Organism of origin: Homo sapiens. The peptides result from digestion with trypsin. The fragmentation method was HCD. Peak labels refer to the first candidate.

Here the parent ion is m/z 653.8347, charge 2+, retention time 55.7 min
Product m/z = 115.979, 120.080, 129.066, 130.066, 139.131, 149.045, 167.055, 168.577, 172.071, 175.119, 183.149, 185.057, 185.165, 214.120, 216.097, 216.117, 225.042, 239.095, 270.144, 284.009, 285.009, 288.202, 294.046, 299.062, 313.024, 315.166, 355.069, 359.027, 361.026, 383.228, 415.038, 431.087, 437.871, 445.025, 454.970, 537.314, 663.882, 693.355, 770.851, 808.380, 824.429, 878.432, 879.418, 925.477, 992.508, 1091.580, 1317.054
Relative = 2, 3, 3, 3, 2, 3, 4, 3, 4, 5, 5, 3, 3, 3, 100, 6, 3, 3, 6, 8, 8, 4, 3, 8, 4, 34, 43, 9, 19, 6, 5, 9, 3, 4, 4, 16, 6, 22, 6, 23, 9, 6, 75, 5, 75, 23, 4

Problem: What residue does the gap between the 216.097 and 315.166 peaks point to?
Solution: Gap 99.069: valine (V), residue mass 99.068.

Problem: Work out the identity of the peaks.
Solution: y1 at 175.119, y2 at 288.202, y5 at 693.355, y6 at 808.380, y7 at 879.418, y8 at 992.508, y9 at 1091.580, b2 at 216.097, b3 at 315.166, internal NV at 214.120, Imm-F at 120.080

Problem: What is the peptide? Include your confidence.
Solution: TNVLADFEQ[Deamidated]LR
Assignment confidence: 99%

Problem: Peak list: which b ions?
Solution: b2 and b3.

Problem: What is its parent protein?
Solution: Tripartite motif-containing protein 5 (TRIM5, Q9C035), residues 179 to 189.

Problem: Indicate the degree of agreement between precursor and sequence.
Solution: The deviation from the calculated m/z of 653.8355 is -1.2 ppm.

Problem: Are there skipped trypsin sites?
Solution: None.